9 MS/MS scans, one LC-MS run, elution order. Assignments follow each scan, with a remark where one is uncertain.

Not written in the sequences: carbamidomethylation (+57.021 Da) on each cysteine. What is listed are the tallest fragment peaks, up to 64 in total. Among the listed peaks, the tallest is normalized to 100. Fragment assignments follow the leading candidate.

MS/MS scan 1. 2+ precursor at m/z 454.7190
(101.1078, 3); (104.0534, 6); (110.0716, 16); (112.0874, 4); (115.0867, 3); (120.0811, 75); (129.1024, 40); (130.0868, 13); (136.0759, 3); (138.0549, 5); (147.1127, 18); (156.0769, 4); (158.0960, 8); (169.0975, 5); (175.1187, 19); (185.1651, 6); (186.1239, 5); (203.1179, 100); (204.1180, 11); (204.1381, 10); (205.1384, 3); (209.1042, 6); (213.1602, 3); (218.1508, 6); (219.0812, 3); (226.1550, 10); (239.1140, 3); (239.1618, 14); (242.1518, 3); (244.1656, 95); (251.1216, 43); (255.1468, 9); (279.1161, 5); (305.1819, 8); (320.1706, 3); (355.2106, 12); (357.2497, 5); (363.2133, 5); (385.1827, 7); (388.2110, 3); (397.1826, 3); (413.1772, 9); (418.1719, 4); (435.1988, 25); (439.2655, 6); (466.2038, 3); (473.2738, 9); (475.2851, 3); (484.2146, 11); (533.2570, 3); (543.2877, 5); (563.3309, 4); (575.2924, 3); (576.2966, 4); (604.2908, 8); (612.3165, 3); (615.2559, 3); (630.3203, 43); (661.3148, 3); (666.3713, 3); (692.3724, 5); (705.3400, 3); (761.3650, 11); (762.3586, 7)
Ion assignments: 120.0811 (immonium F) | 251.1216 (a2) | 630.3203 (y6) | 129.1024 (y1-H2O) | 147.1127 (y1) | 110.0716 (immonium H) | 130.0868 (y1-NH3) | 355.2106 (y3) | 761.3650 (y7) | 413.1772 (int. SSTH) | 104.0534 (immonium M) | 218.1508 (y2) | 279.1161 (b2) | 543.2877 (y5) | 397.1826 (int. STHA) | 101.1078 (immonium K)
Interpretation: FMSSTHAK
Confidence: 0.95

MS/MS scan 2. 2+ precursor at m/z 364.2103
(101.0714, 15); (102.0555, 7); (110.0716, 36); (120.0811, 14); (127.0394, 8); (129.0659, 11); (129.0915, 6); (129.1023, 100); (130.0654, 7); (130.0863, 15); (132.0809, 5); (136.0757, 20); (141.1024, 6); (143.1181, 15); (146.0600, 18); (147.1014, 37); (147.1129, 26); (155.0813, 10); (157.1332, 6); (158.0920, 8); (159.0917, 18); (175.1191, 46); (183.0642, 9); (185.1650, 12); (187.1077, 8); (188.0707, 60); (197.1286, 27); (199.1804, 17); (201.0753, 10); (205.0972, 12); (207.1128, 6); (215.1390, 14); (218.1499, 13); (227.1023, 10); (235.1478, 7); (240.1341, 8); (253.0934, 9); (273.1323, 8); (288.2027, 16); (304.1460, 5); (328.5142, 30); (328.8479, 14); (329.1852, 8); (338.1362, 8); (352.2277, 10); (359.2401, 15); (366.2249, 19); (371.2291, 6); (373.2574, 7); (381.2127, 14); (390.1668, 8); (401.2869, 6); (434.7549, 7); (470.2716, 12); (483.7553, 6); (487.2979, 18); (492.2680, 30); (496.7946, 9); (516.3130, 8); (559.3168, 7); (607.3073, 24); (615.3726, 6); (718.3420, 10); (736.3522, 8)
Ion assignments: no ion series assigned
Interpretation: no peptide assigned

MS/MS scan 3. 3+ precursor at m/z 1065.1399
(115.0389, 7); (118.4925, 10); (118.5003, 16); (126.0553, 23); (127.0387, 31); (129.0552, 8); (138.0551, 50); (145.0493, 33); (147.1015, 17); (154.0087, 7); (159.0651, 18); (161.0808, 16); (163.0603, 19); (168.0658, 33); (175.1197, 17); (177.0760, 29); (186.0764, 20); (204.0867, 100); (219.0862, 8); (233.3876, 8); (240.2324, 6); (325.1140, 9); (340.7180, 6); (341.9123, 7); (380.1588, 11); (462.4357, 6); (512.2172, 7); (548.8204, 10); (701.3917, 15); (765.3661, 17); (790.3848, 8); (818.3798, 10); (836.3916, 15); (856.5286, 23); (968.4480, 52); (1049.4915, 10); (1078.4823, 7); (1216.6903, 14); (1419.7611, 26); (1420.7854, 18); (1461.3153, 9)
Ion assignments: no ion series assigned
Interpretation: no peptide assigned

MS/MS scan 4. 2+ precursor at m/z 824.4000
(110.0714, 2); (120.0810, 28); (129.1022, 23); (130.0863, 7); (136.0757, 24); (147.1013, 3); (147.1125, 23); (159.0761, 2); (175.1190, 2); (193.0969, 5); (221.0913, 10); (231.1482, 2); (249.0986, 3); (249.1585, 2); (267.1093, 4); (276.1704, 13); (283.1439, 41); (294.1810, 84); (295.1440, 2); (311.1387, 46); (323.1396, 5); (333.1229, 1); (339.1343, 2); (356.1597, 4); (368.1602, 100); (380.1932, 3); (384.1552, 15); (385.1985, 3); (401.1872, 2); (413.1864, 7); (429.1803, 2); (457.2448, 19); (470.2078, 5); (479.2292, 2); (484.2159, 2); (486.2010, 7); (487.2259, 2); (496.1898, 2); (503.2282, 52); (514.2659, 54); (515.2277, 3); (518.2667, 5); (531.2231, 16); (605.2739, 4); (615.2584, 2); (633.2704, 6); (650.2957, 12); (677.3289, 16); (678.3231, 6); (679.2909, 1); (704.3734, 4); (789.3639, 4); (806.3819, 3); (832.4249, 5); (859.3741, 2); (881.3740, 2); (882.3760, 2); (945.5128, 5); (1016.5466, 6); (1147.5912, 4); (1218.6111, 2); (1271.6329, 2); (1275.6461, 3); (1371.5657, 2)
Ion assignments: no ion series assigned
Interpretation: unknown

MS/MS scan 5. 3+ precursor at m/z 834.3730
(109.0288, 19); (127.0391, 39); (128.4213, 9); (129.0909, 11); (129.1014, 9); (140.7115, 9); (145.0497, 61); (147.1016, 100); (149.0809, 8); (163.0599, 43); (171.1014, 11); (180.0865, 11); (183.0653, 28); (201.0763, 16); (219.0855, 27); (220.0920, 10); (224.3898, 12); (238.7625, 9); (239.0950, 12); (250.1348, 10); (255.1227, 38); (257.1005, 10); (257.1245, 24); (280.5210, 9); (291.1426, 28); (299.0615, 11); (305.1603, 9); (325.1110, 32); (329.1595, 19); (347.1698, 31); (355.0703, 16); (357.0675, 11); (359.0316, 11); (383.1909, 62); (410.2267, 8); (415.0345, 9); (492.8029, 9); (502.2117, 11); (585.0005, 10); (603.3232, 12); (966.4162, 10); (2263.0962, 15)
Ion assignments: no ion series assigned
Interpretation: unidentified

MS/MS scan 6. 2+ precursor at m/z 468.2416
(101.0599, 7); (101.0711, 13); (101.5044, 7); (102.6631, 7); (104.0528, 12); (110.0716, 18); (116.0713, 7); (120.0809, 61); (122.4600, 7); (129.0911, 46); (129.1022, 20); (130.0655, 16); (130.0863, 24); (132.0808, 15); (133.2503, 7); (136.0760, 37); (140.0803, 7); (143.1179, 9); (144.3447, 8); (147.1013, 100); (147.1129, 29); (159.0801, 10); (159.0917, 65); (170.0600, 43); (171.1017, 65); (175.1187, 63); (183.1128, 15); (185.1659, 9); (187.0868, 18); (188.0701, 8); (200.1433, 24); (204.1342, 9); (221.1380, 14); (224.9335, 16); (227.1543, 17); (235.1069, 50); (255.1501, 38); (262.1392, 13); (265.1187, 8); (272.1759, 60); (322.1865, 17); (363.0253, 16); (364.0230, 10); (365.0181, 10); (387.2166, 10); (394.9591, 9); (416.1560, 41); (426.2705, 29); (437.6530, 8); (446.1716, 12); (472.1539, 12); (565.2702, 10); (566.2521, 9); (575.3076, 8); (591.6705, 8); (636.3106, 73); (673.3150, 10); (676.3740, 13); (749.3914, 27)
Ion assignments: 636.3106 (y5) | 159.0917 (immonium W) | 175.1187 (y1) | 120.0809 (immonium F) | 272.1759 (a2) | 749.3914 (y6) | 101.0711 (immonium Q) | 565.2702 (y4)
Interpretation: WIAQFDR
Confidence: 0.75

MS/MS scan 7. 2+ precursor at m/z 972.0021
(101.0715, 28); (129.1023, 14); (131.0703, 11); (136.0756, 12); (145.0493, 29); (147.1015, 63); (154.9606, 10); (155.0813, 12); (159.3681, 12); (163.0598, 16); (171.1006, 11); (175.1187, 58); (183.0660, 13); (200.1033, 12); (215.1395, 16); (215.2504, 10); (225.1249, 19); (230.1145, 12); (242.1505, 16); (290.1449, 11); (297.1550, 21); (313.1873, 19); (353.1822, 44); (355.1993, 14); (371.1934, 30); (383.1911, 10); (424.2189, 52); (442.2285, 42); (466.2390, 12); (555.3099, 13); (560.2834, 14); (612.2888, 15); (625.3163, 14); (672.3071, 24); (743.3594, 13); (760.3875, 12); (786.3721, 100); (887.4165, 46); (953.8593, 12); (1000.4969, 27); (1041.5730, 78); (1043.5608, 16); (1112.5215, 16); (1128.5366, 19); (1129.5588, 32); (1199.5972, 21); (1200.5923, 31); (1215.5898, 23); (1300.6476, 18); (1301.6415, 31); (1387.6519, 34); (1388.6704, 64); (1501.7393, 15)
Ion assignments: no ion series assigned
Interpretation: unknown

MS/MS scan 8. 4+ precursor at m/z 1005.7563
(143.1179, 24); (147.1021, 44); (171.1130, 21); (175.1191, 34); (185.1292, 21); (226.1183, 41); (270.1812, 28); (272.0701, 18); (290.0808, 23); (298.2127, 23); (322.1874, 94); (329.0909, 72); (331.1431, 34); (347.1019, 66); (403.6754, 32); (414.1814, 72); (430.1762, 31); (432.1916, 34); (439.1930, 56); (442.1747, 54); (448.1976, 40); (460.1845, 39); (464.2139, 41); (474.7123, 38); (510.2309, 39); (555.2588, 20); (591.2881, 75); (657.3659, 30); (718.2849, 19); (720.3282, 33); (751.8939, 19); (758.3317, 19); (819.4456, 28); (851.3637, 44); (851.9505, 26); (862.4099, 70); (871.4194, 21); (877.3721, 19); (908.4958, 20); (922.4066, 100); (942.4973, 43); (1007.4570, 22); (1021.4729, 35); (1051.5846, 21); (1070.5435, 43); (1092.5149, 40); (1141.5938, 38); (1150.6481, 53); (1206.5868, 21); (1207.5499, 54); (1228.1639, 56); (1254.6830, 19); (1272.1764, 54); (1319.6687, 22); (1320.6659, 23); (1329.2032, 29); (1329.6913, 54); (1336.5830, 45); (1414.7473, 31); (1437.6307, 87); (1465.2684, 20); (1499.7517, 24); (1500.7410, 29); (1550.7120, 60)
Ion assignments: no ion series assigned
Interpretation: no confident match
A peptide near this m/z would explain some peaks: ECGILTEDAVAMEGPDFR (2+), giving 175.1191 (y1) | 290.0808 (b2) | 322.1874 (y2) | 347.1019 (b3) | 460.1845 (b4) | 591.2881 (y5) | 720.3282 (y6) | 922.4066 (y8) | 1021.4729 (y9) | 1092.5149 (y10) | 1336.5830 (y12) | 1437.6307 (y13) | 1550.7120 (y14)

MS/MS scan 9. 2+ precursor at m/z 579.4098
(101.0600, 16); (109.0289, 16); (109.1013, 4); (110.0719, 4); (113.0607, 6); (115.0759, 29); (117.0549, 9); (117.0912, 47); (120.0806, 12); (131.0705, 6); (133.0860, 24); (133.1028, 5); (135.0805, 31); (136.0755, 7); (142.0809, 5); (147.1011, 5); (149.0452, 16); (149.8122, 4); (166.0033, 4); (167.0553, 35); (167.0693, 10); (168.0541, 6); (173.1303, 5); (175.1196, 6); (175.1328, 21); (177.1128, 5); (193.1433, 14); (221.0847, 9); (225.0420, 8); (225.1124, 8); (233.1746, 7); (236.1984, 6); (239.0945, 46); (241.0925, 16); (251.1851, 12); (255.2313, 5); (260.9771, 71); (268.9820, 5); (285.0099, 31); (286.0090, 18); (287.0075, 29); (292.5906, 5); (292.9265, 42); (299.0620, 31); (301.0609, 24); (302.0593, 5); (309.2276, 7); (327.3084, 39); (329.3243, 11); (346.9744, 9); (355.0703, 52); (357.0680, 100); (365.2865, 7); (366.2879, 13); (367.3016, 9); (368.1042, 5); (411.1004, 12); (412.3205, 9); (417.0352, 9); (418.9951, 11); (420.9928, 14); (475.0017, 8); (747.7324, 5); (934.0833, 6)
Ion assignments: no ion series assigned
Interpretation: no confident match

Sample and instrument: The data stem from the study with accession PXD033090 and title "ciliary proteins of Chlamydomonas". Material from Chlamydomonas reinhardtii was analysed. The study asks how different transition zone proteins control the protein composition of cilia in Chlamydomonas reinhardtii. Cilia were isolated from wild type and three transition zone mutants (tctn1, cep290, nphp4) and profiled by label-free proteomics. Conditions of this sample: strain: 21gr (CC-1690, mt+); genotype: wild type; material: cilia. The enzyme used for digestion was trypsin. MS/MS on Q Exactive HF, fragmentation by HCD.